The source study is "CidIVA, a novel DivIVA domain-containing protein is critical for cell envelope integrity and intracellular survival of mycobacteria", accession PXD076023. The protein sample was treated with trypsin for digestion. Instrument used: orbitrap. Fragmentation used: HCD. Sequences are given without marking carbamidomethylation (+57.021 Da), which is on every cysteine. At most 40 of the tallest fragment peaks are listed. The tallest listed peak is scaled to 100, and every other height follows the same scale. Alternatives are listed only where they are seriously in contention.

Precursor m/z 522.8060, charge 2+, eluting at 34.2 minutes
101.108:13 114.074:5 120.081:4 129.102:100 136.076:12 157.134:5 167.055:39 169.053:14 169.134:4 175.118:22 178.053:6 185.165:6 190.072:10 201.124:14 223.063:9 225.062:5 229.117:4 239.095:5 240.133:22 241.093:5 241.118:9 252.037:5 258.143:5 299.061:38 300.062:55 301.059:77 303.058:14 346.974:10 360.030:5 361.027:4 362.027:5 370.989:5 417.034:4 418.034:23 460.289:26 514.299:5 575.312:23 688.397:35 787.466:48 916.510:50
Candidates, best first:
1. KEVLDLTAR: 99%
Modifications: none
Formula: C45H81N13O15
Calculated monoisotopic mass: 1043.5975 Da
Precursor error: -0.1 ppm
Intensity explained: 34%
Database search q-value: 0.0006
Observed mass: 1043.597 Da
Residues the ladder does not order: L6-A8
Peak identities: [(101.108, "a1+"), (175.118, "y1+"), (240.133, "b2-H2O+"), (241.118, "b2-NH3+"), (258.143, "b2+"), (460.289, "y4+"), (575.312, "y5+"), (688.397, "y6+"), (787.466, "y7+"), (916.510, "y8+")]